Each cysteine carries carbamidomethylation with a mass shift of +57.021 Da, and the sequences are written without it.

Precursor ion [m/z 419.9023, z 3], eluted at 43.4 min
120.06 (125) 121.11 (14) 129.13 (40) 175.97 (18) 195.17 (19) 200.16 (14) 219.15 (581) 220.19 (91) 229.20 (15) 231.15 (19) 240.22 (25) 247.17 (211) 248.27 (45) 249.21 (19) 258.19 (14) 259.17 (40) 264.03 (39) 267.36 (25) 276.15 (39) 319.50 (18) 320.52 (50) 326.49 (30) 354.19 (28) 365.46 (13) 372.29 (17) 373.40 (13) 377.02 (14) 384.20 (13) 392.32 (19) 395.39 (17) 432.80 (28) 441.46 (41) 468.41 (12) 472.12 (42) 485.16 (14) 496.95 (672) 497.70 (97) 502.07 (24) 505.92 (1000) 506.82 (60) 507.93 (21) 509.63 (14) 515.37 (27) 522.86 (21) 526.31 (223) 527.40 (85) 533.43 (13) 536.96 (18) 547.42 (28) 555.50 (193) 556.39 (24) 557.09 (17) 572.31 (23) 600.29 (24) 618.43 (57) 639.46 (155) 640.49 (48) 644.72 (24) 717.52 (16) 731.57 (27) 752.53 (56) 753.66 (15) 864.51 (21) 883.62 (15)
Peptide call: FVEEIIIHEK isolated at M+1
Match confidence: probable
Next best: FVEKM[+15.9949]TIFVK - unlikely
The evidence is split between these peptides.
Elemental formula: C59H93N13O17 | Calculated monoisotopic mass: 1255.6812 Da | Observed mass: 1256.685 Da (M+1 peak) | Residues whose order the peaks leave open: I7-H8, E9-K10
Assigned peaks (top candidate): 120.06: Imm-F, 129.13: y1-H2O, 219.15: a2, 247.17: b2, 259.17: y2-NH3, 276.15: y2, 441.46: y7(2+), 496.95: y8-H2O(2+), 505.92: y8(2+), 526.31: y4, 527.40: y4 13C, 555.50: y9(2+), 600.29: b5-H2O, 618.43: b5, 639.46: y5, 640.49: y5 13C, 731.57: b6, 752.53: y6, 753.66: y6 13C, 864.51: y7-NH3

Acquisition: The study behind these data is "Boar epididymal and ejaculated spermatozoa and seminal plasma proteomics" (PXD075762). Species: Sus scrofa domesticus. Conditions of this sample: strain: Pietrain; material: epididymal spermatozoa; health: mature fertile; fraction: gel band 15; extract: SDS extraction, SDS-PAGE in-gel tryptic digest. Peptides were produced with trypsin as the protease. For these measurements the instrument was LTQ Orbitrap Velos and fragmentation was done by CID. Low-resolution MS/MS; allow 0.5 m/z on fragment masses.